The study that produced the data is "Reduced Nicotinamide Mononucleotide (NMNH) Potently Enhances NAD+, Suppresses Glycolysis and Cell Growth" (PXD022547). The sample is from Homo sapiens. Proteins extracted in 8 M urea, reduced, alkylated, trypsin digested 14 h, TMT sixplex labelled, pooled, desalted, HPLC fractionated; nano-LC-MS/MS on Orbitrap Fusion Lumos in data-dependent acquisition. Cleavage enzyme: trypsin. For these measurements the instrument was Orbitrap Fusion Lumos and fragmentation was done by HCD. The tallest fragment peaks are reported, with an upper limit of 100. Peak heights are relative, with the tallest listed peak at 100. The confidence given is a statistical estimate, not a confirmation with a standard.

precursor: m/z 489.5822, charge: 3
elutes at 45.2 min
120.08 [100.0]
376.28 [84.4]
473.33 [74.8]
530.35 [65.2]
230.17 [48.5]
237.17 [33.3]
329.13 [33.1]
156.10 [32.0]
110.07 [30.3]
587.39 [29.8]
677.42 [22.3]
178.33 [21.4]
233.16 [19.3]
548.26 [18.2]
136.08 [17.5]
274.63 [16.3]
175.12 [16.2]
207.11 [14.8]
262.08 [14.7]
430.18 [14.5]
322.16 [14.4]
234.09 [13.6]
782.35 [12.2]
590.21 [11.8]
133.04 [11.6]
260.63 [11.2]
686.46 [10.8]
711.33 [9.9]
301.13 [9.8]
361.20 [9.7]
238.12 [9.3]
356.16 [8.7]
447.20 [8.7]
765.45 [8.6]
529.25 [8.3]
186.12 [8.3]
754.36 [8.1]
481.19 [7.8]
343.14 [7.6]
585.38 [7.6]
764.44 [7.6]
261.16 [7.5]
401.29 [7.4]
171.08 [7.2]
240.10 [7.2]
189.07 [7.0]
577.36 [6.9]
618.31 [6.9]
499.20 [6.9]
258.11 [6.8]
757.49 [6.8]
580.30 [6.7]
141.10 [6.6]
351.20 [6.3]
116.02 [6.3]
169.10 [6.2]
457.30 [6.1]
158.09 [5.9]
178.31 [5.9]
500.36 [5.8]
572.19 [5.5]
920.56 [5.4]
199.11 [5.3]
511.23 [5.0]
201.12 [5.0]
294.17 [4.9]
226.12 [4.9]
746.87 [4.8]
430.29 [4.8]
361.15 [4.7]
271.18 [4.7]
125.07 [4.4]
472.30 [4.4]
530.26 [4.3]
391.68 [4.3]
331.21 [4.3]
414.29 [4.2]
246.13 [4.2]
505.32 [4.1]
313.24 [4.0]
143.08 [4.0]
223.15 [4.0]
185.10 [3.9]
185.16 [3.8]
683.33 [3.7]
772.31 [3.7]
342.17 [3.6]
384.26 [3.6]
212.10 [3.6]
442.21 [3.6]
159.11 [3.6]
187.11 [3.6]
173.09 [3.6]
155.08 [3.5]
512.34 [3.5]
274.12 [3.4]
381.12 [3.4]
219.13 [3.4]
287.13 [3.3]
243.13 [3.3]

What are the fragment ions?
imm(F) at 120.08 | a1 at 133.04 | whole tag at 230.17 | a2 at 234.09 | y2 2+ at 237.17 | b2 at 262.08 | int PAC[+57.0215] at 329.13 | int C[+57.0215]IS-H2O at 343.14 | int C[+57.0215]IS at 361.15 | y1 at 376.28 | b4 at 430.18 | int PAC[+57.0215]I at 442.21 | y2 at 473.33 | y3-H2O at 512.34 | int PAC[+57.0215]IS at 529.25 | y3 at 530.35 | b5-H2O at 572.19 | b5 at 590.21 | y4 at 677.42 | b7-H2O at 772.31

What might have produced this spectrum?
C[+57.0215]TPAC[+57.0215]ISFGPK[+229.1629] [99%]

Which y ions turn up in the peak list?
y1, y2, y3 and y4.

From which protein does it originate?
Heat shock 70 kDa protein 4 (HSPA4, P34932), residues 34 to 44.

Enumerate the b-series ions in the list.
b2, b4 and b5.